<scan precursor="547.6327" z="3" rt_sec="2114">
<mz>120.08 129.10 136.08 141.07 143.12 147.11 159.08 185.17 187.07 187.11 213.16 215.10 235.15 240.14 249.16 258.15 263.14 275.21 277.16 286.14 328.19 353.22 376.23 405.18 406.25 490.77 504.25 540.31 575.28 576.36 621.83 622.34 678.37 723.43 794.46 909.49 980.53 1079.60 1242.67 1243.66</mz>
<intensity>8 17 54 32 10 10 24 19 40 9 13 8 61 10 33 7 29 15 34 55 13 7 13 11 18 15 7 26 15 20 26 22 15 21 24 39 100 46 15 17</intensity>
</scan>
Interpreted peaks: 147.11 (y1); 275.21 (y2); 406.25 (y3); 576.36 (y5); 723.43 (y6); 794.46 (y7); 909.49 (y8); 980.53 (y9); 490.77 (y9^2+); 1079.60 (y10); 540.31 (y10^2+); 1242.67 (y11); 621.83 (y11^2+); 678.37 (y12^2+); 187.07 (b2); 286.14 (b3); 129.10 (y1-H2O); 159.08 (a2); 258.15 (a3); 185.17 (int(VL-CO)); 187.11 (int(DV-CO)); 213.16 (int(VL)); 215.10 (int(DV)); 235.15 (int(YV-CO)); 249.16 (int(LY-CO)); 263.14 (int(YV)); 277.16 (int(LY)); 328.19 (int(DVL)); 376.23 (int(VLY)); 405.18 (int(ADAF)); 120.08 (imm. F); 136.08 (imm. Y)
Candidates, best first: {"ADVLYVADAFAVMKK": 0.99}
Mods: none | Precursor mass error: +7.2 ppm | Intensity explained: 88% | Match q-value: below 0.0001 | Protein match: Electron transfer flavoprotein subunit alpha (C3Y92_01760, A0A4P6HI49) | Residues: 319-333

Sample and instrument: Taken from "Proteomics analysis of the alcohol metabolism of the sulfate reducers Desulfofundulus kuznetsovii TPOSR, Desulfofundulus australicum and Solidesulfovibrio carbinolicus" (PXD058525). Sample details: material: cells; genotype: wild type; treatment: electron donor: ethanol; dose: 20 mM; medium: sulfate basal medium with cobalt and vitamin B12; time: mid-exponential phase. The protease used was trypsin. The peptide ions were fragmented by HCD; the mass spectrometer was Orbitrap Exploris 480.